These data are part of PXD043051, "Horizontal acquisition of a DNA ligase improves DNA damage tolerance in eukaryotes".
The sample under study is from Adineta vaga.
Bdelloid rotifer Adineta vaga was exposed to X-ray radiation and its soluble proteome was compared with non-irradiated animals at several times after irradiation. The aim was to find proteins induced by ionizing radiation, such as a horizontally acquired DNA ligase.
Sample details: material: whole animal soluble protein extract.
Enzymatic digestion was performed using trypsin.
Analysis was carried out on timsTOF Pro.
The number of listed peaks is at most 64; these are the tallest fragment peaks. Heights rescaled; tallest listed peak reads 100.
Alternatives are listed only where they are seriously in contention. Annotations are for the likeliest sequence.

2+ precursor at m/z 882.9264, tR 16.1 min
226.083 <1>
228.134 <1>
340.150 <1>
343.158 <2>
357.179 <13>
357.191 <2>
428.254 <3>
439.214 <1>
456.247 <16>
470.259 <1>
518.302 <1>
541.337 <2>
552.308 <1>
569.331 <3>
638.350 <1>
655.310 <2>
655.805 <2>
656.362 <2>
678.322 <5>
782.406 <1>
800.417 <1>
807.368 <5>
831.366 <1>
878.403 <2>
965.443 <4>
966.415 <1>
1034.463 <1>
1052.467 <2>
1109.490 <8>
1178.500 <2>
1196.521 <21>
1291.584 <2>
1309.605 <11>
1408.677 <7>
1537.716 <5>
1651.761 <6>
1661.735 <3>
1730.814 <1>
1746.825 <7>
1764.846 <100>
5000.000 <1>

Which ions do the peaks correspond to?
678.32 (y5), 807.37 (y6 +E), 878.40 (y7 +A), 965.44 (y8 +S), 1052.47 (y9 +S), 1109.49 (y10 +G), 1196.52 (y11 +S), 1309.61 (y12 +I), 655.31 (y12^2+), 1408.68 (y13 +V), 1537.72 (y14 +E), 1651.76 (y15 +N), 228.13 (b2 +IN), 357.18 (b3 +E), 456.25 (b4 +V), 569.33 (b5 +I), 656.36 (b6 +S), 800.42 (b8 +GS), 1034.46 (y9-H2O), 1178.50 (y11-H2O), 1291.58 (y12-H2O), 340.15 (b3-NH3), 439.21 (b4-NH3), 552.31 (b5-NH3), 638.35 (b6-H2O), 782.41 (b8-H2O), 428.25 (a4), 541.34 (a5), 1764.85 (precursor)

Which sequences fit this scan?
  INEVISGSSAEC[Carbamidomethyl]NKEK, probability 99%

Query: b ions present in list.
b2, b3, b4, b5, b6 and b8.

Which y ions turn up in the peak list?
y5, y6, y7, y8, y9, y10, y11, y12, y13, y14 and y15.

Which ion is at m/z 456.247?
mz=456.247; ion=b4; description=the first 4 residues (INEV), charge 1+